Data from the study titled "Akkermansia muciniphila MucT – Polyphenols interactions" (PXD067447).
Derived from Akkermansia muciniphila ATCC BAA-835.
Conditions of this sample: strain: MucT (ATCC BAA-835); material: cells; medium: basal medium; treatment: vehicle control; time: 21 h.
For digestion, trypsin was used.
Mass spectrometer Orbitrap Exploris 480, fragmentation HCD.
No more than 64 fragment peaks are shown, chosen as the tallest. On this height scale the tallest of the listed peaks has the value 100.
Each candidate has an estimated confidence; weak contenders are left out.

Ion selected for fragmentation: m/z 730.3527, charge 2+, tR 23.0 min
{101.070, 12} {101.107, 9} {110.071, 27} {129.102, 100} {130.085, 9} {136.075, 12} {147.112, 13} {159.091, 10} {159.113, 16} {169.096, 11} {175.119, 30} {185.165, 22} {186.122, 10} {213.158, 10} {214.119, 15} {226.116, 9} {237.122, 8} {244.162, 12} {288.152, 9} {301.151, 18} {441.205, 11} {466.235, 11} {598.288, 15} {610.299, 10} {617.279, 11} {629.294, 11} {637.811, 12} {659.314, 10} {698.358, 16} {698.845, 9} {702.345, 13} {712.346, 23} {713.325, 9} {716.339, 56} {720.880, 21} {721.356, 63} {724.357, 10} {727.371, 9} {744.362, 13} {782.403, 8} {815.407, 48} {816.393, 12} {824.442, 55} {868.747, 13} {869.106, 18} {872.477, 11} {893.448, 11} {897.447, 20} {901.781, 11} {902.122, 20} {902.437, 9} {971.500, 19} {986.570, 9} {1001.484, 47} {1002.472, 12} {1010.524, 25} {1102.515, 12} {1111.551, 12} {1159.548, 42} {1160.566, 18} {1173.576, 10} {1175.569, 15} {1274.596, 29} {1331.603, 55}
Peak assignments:
175.119 → y1
466.235 → y3
629.294 → y4
716.339 → y5
815.407 → y6
1001.484 → y7
1102.515 → y8
1159.548 → y9
1274.596 → y10
1331.603 → y11
186.122 → b2
301.151 → b3
744.362 → b7
169.096 → b2-NH3
441.205 → b5-H2O
101.107 → a1
721.356 → prec-H2O^2
101.070 → imm(Q)
136.075 → imm(Y)
159.091 → imm(W)
ID: KGDGTWVSYYQR
Confidence: 99%
Next best: none
Mods: none
Matched intensity: 41%
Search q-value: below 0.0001
Protein match: Fucosyltransferase C-terminal domain-containing protein (Amuc_0760, B2UQ61)
Position in protein: 300-311
Order taken from the database: Y10-Q11